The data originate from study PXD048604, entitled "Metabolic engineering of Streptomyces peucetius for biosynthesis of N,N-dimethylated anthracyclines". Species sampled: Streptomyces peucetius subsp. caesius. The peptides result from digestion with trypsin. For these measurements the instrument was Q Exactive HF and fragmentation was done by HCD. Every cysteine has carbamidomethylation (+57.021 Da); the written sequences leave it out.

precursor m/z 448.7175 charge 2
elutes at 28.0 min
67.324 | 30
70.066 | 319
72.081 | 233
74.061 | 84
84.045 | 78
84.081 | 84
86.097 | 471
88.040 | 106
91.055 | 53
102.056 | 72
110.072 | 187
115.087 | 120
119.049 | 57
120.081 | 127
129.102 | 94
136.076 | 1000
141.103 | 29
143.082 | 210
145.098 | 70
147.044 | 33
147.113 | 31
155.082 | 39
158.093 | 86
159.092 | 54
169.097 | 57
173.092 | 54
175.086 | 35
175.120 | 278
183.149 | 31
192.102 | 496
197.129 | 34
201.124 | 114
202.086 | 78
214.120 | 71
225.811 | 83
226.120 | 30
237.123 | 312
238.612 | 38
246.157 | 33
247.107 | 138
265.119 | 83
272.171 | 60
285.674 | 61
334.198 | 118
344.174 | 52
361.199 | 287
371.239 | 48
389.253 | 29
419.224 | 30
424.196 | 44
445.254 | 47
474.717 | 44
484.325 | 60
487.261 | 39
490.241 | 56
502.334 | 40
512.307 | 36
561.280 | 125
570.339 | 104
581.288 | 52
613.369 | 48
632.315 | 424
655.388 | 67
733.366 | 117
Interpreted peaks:
| m/z | ion |
|---|---|
| 175.120 | y1 |
| 361.199 | y2 |
| 490.241 | y3 |
| 561.280 | y4 |
| 632.315 | y5 |
| 733.366 | y6 |
| 265.119 | b2 |
| 158.093 | y1-NH3 |
| 344.174 | y2-NH3 |
| 247.107 | b2-H2O |
| 237.123 | a2 |
| 74.061 | T immonium |
| 84.045 | E-H2O immonium |
| 102.056 | E immonium |
| 136.076 | Y immonium |
| 159.092 | W immonium |
Best match: YTAAEWR
Assignment confidence: 99%
Mods: none